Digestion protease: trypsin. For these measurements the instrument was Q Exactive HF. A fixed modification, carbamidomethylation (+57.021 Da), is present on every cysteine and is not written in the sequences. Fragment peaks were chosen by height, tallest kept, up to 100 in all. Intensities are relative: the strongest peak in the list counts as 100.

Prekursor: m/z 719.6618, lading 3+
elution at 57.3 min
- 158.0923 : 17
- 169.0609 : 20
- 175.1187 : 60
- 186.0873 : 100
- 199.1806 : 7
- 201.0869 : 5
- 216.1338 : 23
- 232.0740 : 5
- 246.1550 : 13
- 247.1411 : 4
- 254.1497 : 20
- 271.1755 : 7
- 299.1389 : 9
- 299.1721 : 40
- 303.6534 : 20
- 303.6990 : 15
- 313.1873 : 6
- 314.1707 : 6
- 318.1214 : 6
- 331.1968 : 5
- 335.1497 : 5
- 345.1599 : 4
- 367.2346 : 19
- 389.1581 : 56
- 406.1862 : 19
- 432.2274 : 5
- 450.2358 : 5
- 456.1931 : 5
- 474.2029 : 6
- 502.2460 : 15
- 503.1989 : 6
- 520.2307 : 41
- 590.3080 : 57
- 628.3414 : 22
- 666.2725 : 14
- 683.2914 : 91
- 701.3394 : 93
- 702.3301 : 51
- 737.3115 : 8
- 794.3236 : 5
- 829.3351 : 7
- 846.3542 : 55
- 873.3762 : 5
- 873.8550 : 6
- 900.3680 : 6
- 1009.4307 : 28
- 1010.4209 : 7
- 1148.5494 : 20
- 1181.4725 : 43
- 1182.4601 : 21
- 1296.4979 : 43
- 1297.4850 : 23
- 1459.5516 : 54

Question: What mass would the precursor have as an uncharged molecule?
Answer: It comes to 2155.964 Da, via (m/z − 1.00728) × 3.

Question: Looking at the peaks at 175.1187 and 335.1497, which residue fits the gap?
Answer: Taking the difference yields 160.0310, in agreement with cysteine (C) with carbamidomethylation, residue mass 160.0306.

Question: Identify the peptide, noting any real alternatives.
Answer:
* ANLIASKYDGDYYYNACR - confident

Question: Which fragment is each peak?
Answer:
y(1): 175.1187
y(2): 335.1497
y(3): 406.1862
y(4): 520.2307
y(5): 683.2914
y(6): 846.3542
y(7): 1009.4307
y(9): 1181.4725
y(10): 1296.4979
y(11): 1459.5516
y(12)(2+): 794.3236
y(14)(2+): 873.3762
b(2): 186.0873
b(3): 299.1721
b(11): 1148.5494
y(2)-17: 318.1214
y(3)-17: 389.1581
y(4)-17: 503.1989
y(5)-17: 666.2725
y(6)-17: 829.3351
b(2)-17: 169.0609
a(2): 158.0923
a(3): 271.1755
SK internal: 216.1338
AC internal: 232.0740
ASKY internal: 450.2358